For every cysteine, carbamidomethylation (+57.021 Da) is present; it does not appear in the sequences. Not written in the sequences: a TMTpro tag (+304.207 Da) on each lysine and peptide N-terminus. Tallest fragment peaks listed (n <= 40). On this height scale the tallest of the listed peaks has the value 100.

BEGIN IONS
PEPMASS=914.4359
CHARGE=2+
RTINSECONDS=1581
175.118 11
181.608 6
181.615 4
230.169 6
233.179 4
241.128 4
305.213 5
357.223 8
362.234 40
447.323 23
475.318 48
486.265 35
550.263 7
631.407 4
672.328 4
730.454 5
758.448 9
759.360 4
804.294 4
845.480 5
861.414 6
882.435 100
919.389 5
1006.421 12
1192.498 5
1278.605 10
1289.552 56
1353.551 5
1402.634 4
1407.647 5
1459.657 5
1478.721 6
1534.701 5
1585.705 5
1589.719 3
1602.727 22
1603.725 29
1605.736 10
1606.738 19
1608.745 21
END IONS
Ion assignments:
175.12 → y1
550.26 → y4
1353.55 → y11
362.23 → b1
475.32 → b2
758.45 → b4
845.48 → b5
1278.61 → b9
1407.65 → b10
357.22 → y3-CH4SO
486.27 → y4-CH4SO
672.33 → y6-CH4SO
759.36 → y7-CH4SO
919.39 → y8-CH4SO
1006.42 → y9-CH4SO
1192.50 → y10-CH4SO
1289.55 → y11-CH4SO
1402.63 → y12-CH4SO
447.32 → a2
730.45 → a4
882.44 → precursor-CH4SO²⁺
305.21 → whole tag
Best match: GLPWSCSADEVM(+15.99)R [0.99]
PTMs: oxidation on M12 | Error: -2.4 ppm | Bonds covered: 7 of 12 | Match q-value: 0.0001 | Source protein: Heterogeneous nuclear ribonucleoprotein H2 (HNRNPH2, P55795) | Position in protein: 17-29 | Species: Homo sapiens | Observed mass: 1826.857 Da

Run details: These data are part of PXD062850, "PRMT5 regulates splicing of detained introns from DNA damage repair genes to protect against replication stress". The sample comes from Homo sapiens. Sample details: material: Merkel cell carcinoma cells. Enzymatic digestion was performed using trypsin. Spectra were acquired by HCD fragmentation; the instrument was Orbitrap Eclipse.